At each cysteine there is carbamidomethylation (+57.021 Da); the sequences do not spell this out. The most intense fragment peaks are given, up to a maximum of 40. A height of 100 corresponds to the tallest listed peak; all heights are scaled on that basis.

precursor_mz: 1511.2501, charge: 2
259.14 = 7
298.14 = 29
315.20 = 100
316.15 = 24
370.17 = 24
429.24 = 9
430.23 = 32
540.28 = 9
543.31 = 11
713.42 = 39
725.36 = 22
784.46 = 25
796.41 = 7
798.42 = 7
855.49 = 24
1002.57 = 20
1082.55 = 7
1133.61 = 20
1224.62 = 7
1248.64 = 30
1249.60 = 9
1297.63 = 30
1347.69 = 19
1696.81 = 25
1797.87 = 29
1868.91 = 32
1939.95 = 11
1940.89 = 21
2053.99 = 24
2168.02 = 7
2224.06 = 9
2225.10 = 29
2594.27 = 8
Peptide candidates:
#1 VSELPSGQGLNAATGEYVDMFAAGIIDPAK (confidence 99%)
Monoisotopic mass: 3020.4801 Da
Explained intensity: 79%
Bond coverage: 18 of 29
Fragment annotation: {"315.20": "y3", "713.42": "y7", "1868.91": "y18", "430.23": "y4", "1248.64": "y12", "298.14": "b3-H2O", "1797.87": "y17", "1696.81": "y16", "784.46": "y8", "370.17": "internal PSGQ", "316.15": "b3", "2053.99": "y20", "855.49": "y9", "1133.61": "y11", "1002.57": "y10", "1347.69": "y13", "543.31": "y5", "1939.95": "y19", "2224.06": "y22", "429.24": "b4", "540.28": "internal PSGQGL", "1082.55": "b11", "1224.62": "b13"}

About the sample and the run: Organism of origin: Microbacterium sp. Sample details: strain: Viu2A. The digesting enzyme was trypsin. Recorded on Q Exactive HF.